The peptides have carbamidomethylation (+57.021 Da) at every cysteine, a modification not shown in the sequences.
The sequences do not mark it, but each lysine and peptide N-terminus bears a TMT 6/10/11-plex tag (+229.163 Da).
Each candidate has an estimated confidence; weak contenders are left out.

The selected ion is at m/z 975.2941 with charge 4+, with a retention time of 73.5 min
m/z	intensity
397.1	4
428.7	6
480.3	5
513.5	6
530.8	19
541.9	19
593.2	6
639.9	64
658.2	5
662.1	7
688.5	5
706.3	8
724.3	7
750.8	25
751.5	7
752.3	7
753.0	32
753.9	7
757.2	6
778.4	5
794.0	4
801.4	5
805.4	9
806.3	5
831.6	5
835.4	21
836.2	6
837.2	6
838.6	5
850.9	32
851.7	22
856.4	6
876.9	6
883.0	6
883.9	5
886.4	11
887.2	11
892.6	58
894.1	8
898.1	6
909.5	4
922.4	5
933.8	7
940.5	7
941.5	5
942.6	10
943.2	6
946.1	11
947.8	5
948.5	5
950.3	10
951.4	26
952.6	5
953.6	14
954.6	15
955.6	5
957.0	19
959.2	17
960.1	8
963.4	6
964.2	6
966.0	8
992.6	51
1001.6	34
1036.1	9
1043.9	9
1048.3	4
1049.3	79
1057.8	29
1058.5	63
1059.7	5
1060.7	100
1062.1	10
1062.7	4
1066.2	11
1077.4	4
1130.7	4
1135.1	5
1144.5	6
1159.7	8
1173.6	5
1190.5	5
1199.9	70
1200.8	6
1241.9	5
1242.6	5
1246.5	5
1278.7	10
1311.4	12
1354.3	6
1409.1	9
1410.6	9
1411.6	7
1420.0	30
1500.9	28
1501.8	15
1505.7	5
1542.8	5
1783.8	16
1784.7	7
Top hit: VLGKPEPVPEPVAETLPGEPETLPQGPANAHLR (0.99)
Mods: only the fixed ones
Elemental formula: C170[13C]8H287N43[15N]2O52
Monoisotopic mass: 3897.1406 Da
Precursor mass error: +1.7 ppm
Matched intensity: 60%
Bonds covered: 18 of 32
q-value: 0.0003
Protein: Protein AATF (Aatf, Q9JKX4)
Observed mass: 3897.147 Da
Peak labels: 530.8 y10^2+ | 541.9 b6^2+ | 593.2 y5-17 | 639.9 b8^2+ | 688.5 b9^2+ | 750.8 y14^2+ | 753.0 b10^2+ | 778.4 y7 | 801.4 b11^2+ | 835.4 y8 | 836.2 y8 M+1 | 838.6 b4-18 | 850.9 b12^2+ | 886.4 b13^2+ | 892.6 y17^2+ | 951.4 b14^2+ | 953.6 b5 | 963.4 y9 | 1001.6 b15^2+ | 1049.3 b16-18^2+ | 1058.5 b16^2+ | 1060.7 y10 | 1135.1 b18^2+ | 1173.6 y11 | 1199.9 b19^2+ | 1278.7 b8 | 1409.1 y27^2+ | 1410.6 b23-18^2+ | 1420.0 b23^2+ | 1500.9 y14 | 1501.8 y14 M+1 | 1783.8 y17 | 1784.7 y17 M+1

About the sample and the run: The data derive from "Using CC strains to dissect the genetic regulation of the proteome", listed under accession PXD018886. The material is from Mus musculus. The sample: material: liver; strain: Collaborative Cross inbred strains (mixed); mixed: 10 Collaborative Cross mice of both sexes plus pooled reference channel. The enzyme used for digestion was trypsin. Mass spectrometer Orbitrap Fusion Lumos, fragmentation CID. The fragment scans are low resolution (about ±0.5 m/z).